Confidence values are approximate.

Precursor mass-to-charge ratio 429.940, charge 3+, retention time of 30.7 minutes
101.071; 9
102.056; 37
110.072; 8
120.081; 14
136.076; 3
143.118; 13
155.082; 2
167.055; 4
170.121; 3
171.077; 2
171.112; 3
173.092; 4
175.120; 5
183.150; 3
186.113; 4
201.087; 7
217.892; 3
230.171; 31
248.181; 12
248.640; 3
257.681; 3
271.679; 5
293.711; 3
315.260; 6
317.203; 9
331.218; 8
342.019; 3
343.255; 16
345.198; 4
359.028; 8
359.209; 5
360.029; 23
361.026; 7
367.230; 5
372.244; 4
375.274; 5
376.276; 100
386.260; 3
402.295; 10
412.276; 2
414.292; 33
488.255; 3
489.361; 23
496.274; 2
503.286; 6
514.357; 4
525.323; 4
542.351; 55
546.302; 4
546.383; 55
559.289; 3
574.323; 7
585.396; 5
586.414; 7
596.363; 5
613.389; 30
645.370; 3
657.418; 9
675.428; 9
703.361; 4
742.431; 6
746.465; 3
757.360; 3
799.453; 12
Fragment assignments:
- y1, 376.28
- y2, 489.36
- y3, 546.38
- y4, 675.43
- y5, 746.47
- b1, 343.26
- b2, 414.29
- b3, 542.35
- b4, 613.39
- b5, 742.43
- b6, 799.45
- y4-18, 657.42
- b3-17, 525.32
- b4-17, 596.36
- a1, 315.26
- a3, 514.36
- a4, 585.40
- GL-28 internal, 143.12
- GL internal, 171.11
- AE-28 internal, 173.09
- AE internal, 201.09
- immonium Q, 101.07
- immonium E, 102.06
- tag ion, 230.17
Peptide call: [TMT6plex]-IAQAEGLK[TMT6plex] - 0.99
Explained intensity: 69% | Bonds covered: 7 of 7 | Protein: Histidine triad nucleotide binding protein 2 (Hint2, D4AB01) | Protein positions: 147-154 | Measured neutral mass: 1286.798 Da | Order not fixed by the main ion series: none

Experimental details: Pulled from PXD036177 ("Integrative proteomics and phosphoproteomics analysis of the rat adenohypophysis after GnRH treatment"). organism=Rattus norvegicus. Sample details: material: adenohypophysis; multiplexed conditions: negative control and GnRH (gonadorelin) treated. Protease: trypsin. The fragmentation method was HCD, and the measurements were made on Q Exactive HF.